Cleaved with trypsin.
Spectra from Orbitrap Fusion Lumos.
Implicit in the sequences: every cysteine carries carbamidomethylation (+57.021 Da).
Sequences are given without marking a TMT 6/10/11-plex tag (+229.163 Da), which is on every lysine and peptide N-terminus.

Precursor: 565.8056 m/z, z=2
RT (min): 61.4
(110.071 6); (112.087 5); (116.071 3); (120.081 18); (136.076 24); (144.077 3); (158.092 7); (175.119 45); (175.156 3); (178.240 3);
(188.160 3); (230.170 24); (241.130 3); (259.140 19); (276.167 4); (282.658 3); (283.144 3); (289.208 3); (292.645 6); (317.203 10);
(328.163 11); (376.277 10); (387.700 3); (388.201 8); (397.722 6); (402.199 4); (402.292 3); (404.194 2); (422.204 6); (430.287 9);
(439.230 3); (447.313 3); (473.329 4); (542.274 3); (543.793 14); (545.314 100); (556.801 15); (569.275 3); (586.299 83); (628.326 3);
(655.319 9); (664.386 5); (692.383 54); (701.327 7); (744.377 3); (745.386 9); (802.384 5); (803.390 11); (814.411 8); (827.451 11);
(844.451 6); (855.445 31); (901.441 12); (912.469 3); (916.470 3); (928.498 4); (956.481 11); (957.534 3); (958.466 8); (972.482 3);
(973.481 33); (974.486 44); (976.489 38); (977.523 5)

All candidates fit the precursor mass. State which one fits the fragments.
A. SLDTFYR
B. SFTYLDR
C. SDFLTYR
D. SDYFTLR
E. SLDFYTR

Final answer: E, SLDFYTR. Matched b and y ions stand at 8 for A, 4 for B, 6 for C, 4 for D and 11 for E.

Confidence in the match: firm
Assigned peaks:
112.087 immonium R-NH3
120.081 immonium F
136.076 immonium Y
158.092 y1-NH3
175.119 y1
230.170 whole tag
259.140 y2-NH3
276.167 y2
289.208 a1
317.203 b1
402.292 a2
422.204 y3-NH3
430.287 b2
439.230 y3
545.314 b3
556.801 parent-H2O(2+)
569.275 y4-NH3
586.299 y4
664.386 a4
692.383 b4
701.327 y5
814.411 y6
827.451 a5
855.445 b5